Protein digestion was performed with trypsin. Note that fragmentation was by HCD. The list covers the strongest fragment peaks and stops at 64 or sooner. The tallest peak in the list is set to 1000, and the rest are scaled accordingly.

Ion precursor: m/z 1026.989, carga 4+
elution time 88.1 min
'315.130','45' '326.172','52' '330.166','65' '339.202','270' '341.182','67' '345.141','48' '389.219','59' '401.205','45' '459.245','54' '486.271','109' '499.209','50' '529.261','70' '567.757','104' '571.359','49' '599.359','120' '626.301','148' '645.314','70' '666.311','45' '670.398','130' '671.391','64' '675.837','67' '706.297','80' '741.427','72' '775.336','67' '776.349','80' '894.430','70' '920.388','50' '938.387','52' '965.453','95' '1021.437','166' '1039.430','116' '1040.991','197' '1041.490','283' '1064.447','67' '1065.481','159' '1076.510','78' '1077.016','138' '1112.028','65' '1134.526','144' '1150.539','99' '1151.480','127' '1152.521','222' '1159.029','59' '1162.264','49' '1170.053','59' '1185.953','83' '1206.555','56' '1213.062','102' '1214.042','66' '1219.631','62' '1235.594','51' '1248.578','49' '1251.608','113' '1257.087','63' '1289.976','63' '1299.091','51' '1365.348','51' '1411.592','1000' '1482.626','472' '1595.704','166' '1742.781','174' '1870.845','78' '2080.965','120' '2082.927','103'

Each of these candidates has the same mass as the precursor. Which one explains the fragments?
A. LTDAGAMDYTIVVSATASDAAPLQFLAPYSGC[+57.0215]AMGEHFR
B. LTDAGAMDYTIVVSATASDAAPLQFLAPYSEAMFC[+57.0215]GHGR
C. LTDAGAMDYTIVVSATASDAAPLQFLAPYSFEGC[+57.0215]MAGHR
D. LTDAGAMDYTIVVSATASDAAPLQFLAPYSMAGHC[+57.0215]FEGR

Answer: A
Matched b and y ions by option: 27 for A, 24 for B, 24 for C and 24 for D.

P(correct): 99%
Marked peaks:
315.130	internal DAGA
330.166	b3+
339.202	internal PLQ
345.141	internal TDAG
389.219	internal LQF
401.205	b4+
459.245	y3+
486.271	internal PLQF
529.261	b6+
599.359	internal PLQFL
645.314	y5+
706.297	y12++
775.336	b8+
776.349	y6+
920.388	b9-H2O+
938.387	b9+
1021.437	b10-H2O+
1039.430	b10+
1040.991	y18++
1041.490	y18++ isotope
1064.447	y9+
1076.510	y19++
1077.016	y19++ isotope
1112.028	y20++
1134.526	b11-H2O+
1151.480	y10+
1152.521	b11+
1213.062	y22++
1235.594	y35+++
1248.578	y23++
1251.608	b12+
1299.091	y24++
1411.592	y12+
1482.626	y13+
1595.704	y14+
1742.781	y15+
1870.845	y16+
2080.965	y18+